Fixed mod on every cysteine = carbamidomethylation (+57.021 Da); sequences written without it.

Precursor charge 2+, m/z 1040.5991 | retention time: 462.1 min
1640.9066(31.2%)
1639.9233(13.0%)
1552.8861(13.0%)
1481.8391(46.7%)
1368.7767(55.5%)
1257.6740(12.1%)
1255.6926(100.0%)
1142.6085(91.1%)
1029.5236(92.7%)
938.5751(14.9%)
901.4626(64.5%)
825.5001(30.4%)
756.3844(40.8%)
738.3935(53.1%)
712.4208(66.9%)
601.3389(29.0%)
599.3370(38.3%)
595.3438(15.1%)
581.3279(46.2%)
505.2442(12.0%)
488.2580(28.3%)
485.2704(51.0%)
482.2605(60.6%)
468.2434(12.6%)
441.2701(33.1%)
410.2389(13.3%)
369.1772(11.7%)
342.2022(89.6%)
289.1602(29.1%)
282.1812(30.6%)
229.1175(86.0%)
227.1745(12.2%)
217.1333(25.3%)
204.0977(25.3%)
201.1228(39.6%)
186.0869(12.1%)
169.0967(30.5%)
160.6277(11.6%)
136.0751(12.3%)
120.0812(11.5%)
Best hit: DLIVSALLLIQYHLAQGGR
ID confidence: secure
Molecular formula: C95H158N26O26 | Matched intensity: 74% | Cleavages seen: 14 of 18 | From protein: A-kinase anchor protein 3 (AKAP3, O75969) | Location: 526-544 | Protein's organism: Homo sapiens
Annotation: 136.0751 -> imm Y, 186.0869 -> internal QG, 201.1228 -> a2+, 227.1745 -> internal LI, 229.1175 -> b2+, 289.1602 -> y3+, 342.2022 -> b3+, 441.2701 -> b4+, 488.2580 -> y5+, 581.3279 -> b6-H2O+, 599.3370 -> b6+, 601.3389 -> y6+, 712.4208 -> b7+, 738.3935 -> y7+, 825.5001 -> b8+, 901.4626 -> y8+, 938.5751 -> b9+, 1029.5236 -> y9+, 1142.6085 -> y10+, 1255.6926 -> y11+, 1368.7767 -> y12+, 1481.8391 -> y13+, 1552.8861 -> y14+, 1639.9233 -> y15+

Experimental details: The analysed material came from Homo sapiens. Sample details: material: ejaculated spermatozoa. The peptide ions were fragmented by HCD.